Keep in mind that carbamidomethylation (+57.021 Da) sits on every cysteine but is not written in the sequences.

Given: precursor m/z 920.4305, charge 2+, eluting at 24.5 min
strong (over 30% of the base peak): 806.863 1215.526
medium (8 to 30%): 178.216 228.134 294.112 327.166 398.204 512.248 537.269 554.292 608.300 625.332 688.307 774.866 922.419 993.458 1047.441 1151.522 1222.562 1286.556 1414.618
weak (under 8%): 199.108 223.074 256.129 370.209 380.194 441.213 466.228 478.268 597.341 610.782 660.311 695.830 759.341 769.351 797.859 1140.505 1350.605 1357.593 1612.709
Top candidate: LNPTGAAPAGCAAHSAVAM[Oxidation]G - confident
Chemical formula: C75H122N24O26S2; Monoisotopic mass: 1838.8404 Da; Matched intensity: 85%; Backbone bonds with an ion: 10 of 19; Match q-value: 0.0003; Neutral mass: 1838.846 Da; Stretches of unproven order: L1-N2, P3-T4, P8-A9, G10-A12, H14-V17, M19-G20
Fragment ions: 1215.526 = y13 | 806.863 = y18(2+) | 398.204 = internal-PTGAA | 1151.522 = y13-CH4SO | 1286.556 = y14 | 625.332 = b7 | 608.300 = b7-NH3 | 228.134 = b2 | 774.866 = y18-CH4SO(2+) | 327.166 = internal-PTGA | 294.112 = y3 | 1414.618 = y16 | 993.458 = b11-NH3 | 537.269 = b6-NH3 | 554.292 = b6 | 1047.441 = y11 | 1222.562 = y14-CH4SO | 688.307 = y7 | 256.129 = internal-PTG | 797.859 = y18-H2O(2+) | 199.108 = internal-PT | 223.074 = y2 | 597.341 = a7 | 1612.709 = y18 | 1357.593 = y15 | 466.228 = b5-NH3 | 759.341 = y8 | 1350.605 = y16-CH4SO

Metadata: Sample details: run type: standard; material: synthetic tryptic peptide pool. Instrument: Orbitrap Fusion ETD (fragmentation by HCD). No biological sample was used; the peptides were synthesised.